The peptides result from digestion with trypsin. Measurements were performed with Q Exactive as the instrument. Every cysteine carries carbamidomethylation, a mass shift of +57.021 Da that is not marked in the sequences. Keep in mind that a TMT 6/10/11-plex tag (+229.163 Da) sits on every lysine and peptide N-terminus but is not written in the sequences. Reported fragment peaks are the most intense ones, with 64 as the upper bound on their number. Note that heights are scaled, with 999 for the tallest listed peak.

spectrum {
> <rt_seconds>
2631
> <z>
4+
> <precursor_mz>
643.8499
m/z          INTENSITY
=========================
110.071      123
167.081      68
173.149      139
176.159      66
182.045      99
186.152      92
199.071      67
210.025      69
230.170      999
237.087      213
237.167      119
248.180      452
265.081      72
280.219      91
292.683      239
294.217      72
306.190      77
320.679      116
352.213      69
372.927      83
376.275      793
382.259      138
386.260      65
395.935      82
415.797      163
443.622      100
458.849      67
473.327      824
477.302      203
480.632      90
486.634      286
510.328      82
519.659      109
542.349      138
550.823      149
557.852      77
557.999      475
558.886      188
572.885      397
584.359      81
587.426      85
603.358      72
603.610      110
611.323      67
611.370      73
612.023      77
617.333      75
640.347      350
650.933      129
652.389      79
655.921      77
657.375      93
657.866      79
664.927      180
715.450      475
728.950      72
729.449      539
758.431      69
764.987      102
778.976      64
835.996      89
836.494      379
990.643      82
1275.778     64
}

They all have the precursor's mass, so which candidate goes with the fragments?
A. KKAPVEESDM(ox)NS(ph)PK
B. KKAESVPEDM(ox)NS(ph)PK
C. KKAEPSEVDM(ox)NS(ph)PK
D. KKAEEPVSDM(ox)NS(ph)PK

Candidate C. The b and y ion matches total 9 for A, 11 for B, 15 for C and 11 for D.

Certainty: 99%
Identified fragments:
- 230.170: intact tag
- 237.167: y2++
- 294.217: b1++
- 376.275: y1
- 382.259: b4+++
- 443.622: b6+++
- 473.327: y2
- 486.634: b7+++
- 519.659: b8+++
- 542.349: y3-H3PO4
- 557.999: b9+++
- 572.885: b4++
- 587.426: b1
- 655.921: b6-H2O++
- 664.927: b6++
- 729.449: b7++
- 778.976: b8++
- 836.494: b9++